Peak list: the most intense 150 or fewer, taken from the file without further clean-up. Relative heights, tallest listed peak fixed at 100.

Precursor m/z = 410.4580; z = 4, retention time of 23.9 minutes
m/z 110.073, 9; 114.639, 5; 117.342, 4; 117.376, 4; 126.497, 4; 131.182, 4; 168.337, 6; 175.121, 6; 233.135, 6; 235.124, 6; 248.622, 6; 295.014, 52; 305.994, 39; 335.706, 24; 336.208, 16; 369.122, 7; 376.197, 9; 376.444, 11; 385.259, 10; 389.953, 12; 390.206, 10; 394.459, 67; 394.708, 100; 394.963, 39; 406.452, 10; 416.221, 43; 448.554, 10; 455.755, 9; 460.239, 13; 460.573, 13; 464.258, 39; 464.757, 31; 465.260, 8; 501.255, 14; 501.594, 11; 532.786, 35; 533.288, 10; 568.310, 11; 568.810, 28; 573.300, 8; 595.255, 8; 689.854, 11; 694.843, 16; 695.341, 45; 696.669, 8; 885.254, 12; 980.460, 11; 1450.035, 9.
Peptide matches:
1. M(ox)IDQAHQEERPIR	99%
Modifications: oxidation on M1; Chemical formula: C67H111N23O23S; Matched intensity: 47%; Protein: Eukaryotic translation initiation factor 3 subunit K (EIF3K, Q9UBQ5); Location: 88-100; Organism: Homo sapiens; Observed mass: 1637.803 Da
Assignments:
* 175.121 = y1
* 385.259 = y3
* 335.706 = y5^2
* 464.258 = y7^2
* 532.786 = y8^2
* 568.310 = y9^2
* 689.854 = y11^2
* 460.239 = y11^3
* 233.135 = a2
* 394.459 = p-CH4SO^4
* 110.073 = immonium H
* 336.208 = y5^2 iso1
* 394.708 = p-CH4SO^4 iso1
* 460.573 = y11^3 iso1
* 464.757 = y7^2 iso1
* 465.260 = y7^2 iso2
* 533.288 = y8^2 iso1

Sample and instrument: This sample is of Homo sapiens origin. Fragmentation | HCD.